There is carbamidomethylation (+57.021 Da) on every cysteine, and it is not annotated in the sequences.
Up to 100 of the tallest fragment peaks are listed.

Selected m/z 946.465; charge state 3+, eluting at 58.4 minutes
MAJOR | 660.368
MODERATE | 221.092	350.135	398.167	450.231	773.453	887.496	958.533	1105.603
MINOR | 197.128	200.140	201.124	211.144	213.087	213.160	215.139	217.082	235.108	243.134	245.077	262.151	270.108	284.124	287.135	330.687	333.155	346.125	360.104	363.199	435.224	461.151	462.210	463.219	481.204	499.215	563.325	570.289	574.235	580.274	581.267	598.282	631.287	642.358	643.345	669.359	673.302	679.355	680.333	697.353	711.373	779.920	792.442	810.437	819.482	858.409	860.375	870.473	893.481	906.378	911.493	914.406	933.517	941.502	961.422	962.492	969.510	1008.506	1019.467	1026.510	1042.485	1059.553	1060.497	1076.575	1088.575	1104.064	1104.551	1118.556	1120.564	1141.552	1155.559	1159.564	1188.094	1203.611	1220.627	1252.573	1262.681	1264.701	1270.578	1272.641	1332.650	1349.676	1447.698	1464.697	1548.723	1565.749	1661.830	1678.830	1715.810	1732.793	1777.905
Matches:
- GYELPDGQTVVLTDEDFANLPLSTSR [0.99]
Mods: none; Chemical formula: C124H193N31O45; Calculated monoisotopic mass: 2836.3767 Da; Cleavages seen: 19 of 25; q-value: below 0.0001; Protein: Non-homologous end joining protein Ku (ku, Q0RCZ8); Protein positions: 63-88; Measured neutral mass: 2836.373 Da; Residues the ladder does not order: G1-Y2, P5-Q8, P21-L22, S25-R26
Matched peaks:
- y6, 660.368
- y8, 887.496
- b3, 350.135
- b2, 221.092
- y9, 958.533
- y7, 773.453
- int PDGQ, 398.167
- y4, 450.231
- y10, 1105.603
- y11, 1220.627
- y14, 1565.749
- int PDGQTV, 598.282
- b11, 1159.564
- y13, 1464.697
- b10, 1060.497
- y15, 1678.830
- y12, 1349.676
- y6²⁺, 330.687
- b4, 463.219
- int TDED, 461.151
- y3, 363.199
- b12, 1272.641
- y2, 262.151
- b10-H2O, 1042.485
- y16, 1777.905
- int DED, 360.104
- y9-NH3, 941.502
- y6-NH3, 643.345
- int DE, 245.077
- y8-NH3, 870.473
- int PDGQT, 499.215
- int TD, 217.082
- b11-H2O, 1141.552
- b8, 860.375
- int GQT, 287.135
- int LT, 215.139
- b16, 1732.793
- y6-H2O, 642.358
- y22²⁺, 1188.094
- b9, 961.422
- y12-NH3, 1332.650
- int TV, 201.124
- int LP, 211.144
- int EL, 243.134
- y11-NH3, 1203.611
- a4, 435.224
- y10-NH3, 1088.575
- y14-NH3, 1548.723
- int FAN, 333.155
- int PDG, 270.108
- int TDE, 346.125
- int PD, 213.087
- int LT-H2O, 197.128
- int VL, 213.160

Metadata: This one is from Frankia alni ACN14a. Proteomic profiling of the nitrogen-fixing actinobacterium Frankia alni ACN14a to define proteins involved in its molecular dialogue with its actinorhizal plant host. Recorded for this sample: strain: ACN14a. Peptides were produced with trypsin as the protease. MS instrument: Q Exactive.